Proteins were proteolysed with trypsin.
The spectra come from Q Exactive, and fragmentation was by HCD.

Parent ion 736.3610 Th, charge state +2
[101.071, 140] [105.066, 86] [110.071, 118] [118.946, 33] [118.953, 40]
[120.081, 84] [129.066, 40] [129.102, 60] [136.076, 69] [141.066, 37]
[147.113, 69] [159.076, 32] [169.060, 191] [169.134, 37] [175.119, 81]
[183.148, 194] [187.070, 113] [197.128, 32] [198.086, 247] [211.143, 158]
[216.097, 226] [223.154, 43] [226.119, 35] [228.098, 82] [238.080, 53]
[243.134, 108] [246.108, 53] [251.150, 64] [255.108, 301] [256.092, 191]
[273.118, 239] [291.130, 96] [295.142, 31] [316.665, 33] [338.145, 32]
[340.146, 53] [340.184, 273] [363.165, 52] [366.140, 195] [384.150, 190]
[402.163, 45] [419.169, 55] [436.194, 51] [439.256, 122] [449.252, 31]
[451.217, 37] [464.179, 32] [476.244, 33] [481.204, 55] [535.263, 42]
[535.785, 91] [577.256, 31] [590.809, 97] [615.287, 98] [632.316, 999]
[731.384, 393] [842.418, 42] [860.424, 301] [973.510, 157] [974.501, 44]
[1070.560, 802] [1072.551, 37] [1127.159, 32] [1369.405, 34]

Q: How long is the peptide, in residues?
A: Length: 13 residues.

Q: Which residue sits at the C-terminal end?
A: R, arginine.

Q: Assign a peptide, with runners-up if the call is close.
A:
1. EGSQPLEVPVTC[Carbamidomethyl]R (0.99)

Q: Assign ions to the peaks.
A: 632.316 = y5 | 1070.560 = y9 | 731.384 = y6 | 860.424 = y7 | 255.108 = internal-GSQ-H2O | 340.184 = internal-PLE | 198.086 = internal-SQ-H2O | 273.118 = internal-GSQ | 216.097 = internal-SQ | 183.148 = internal-PL-CO | 256.092 = b3-H2O | 169.060 = b2-H2O | 384.150 = b4-H2O | 211.143 = internal-PL | 973.510 = y8 | 101.071 = imm. Q | 439.256 = internal-PLEV | 187.070 = b2 | 243.134 = internal-LE | 615.287 = y5-NH3 | 590.809 = y10-H2O^2 | 535.785 = y9^2 | 175.119 = y1 | 419.169 = y3-NH3 | 481.204 = b5-H2O | 246.108 = a3 | 436.194 = y3 | 402.163 = b4 | 535.263 = y4 | 842.418 = y7-H2O | 169.134 = internal-VP-CO | 226.119 = internal-QP | 159.076 = a2 | 197.128 = internal-VP

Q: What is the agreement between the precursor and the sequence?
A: Theoretical m/z = 736.3641, thus error = -4.2 ppm.

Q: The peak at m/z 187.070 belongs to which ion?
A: m/z 187.070 is b2: the first 2 residues (EG), charge 1+.